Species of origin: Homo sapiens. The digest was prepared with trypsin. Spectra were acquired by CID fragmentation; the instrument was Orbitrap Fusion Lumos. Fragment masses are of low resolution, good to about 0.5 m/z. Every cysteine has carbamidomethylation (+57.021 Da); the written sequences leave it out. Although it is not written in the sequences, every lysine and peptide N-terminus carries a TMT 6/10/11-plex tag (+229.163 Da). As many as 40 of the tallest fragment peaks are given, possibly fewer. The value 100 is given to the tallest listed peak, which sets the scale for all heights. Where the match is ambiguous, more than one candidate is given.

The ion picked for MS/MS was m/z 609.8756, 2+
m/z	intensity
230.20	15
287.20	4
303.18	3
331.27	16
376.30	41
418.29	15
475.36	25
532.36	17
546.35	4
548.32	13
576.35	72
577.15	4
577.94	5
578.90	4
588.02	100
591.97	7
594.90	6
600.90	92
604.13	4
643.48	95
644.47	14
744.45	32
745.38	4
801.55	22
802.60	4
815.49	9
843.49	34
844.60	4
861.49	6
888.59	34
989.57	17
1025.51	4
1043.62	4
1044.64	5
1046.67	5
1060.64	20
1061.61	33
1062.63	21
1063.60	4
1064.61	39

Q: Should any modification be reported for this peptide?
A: Nope.

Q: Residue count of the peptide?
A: Length: 8 residues.

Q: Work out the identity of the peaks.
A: 643.48 = y4, 600.90 = prec-H2O²⁺, 576.35 = b4, 376.30 = y1, 843.49 = b7, 888.59 = y7, 744.45 = y5 or b6, 475.36 = y2 or b3, 801.55 = y6, 331.27 = b1, 418.29 = b2, 644.47 = y4+i, 548.32 = a4, 815.49 = a7, 546.35 = y3, 844.60 = b7+i, 577.15 = b4+i, 802.60 = y6+i, 303.18 = a1

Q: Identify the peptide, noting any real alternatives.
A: TSGTPAVK
Probability correct: 0.99